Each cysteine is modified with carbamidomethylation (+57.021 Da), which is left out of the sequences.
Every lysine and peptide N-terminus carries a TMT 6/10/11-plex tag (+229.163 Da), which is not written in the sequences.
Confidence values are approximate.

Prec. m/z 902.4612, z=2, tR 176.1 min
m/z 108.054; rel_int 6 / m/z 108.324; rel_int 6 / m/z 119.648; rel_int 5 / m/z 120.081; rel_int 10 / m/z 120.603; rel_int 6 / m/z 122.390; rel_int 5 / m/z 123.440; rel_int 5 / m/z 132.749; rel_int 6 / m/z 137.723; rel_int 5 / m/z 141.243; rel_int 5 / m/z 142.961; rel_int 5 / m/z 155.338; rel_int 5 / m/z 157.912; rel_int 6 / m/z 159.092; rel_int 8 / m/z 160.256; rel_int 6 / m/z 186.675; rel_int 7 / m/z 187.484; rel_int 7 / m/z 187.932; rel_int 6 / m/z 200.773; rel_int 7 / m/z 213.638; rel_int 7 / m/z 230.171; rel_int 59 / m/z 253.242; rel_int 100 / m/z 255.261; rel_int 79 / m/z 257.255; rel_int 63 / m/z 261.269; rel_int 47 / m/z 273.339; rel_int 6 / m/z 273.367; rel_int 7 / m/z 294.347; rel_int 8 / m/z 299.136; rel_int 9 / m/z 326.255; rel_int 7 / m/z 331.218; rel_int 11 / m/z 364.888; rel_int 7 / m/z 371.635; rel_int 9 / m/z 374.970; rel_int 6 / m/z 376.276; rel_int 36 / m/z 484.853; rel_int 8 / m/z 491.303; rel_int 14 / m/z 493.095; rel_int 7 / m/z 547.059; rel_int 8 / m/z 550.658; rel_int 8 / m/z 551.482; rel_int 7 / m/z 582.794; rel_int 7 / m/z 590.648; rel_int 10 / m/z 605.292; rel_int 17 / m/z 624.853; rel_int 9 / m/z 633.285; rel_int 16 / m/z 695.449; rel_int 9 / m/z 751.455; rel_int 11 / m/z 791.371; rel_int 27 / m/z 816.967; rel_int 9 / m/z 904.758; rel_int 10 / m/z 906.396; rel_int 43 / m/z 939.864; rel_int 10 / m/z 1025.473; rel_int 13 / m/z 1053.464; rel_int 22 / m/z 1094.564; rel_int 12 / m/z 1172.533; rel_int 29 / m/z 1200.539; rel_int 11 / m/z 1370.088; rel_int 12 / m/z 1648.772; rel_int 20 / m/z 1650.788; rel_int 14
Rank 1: ENCWSFFIDK (99%)
Modified residues: only the fixed ones; Molecular formula: C78[13C]8H124N16[15N]2O22S; Intensity explained: 32%; Bonds covered: 6 of 9; From protein: Dynein heavy chain, axonemal (MGAL_10B063050, A0A8B6DPS1); Location: 2910-2919; Observed mass: 1802.908 Da; Stretches of unproven order: E1-C3, W4-S5
What each peak is: 120.081 (imm(F)); 159.092 (imm(W)); 230.171 (whole tag); 331.218 (a_1); 376.276 (y_1); 491.303 (y_2); 605.292 (a_3); 633.285 (b_3); 751.455 (y_4); 906.396 (b_5); 1025.473 (a_6); 1053.464 (b_6); 1172.533 (a_7); 1200.539 (b_7)

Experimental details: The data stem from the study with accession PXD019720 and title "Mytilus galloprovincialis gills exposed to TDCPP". This one is from Mytilus galloprovincialis. Experimental condition: run type: fraction series; material: gills; mixed conditions: control, solvent control (acetone) and TDCPP 10 µg/L at 7 and 28 days; extract: high pH reversed-phase peptide fraction; fraction: fraction 6. Proteolysis: trypsin. MS instrument: LTQ Orbitrap Elite.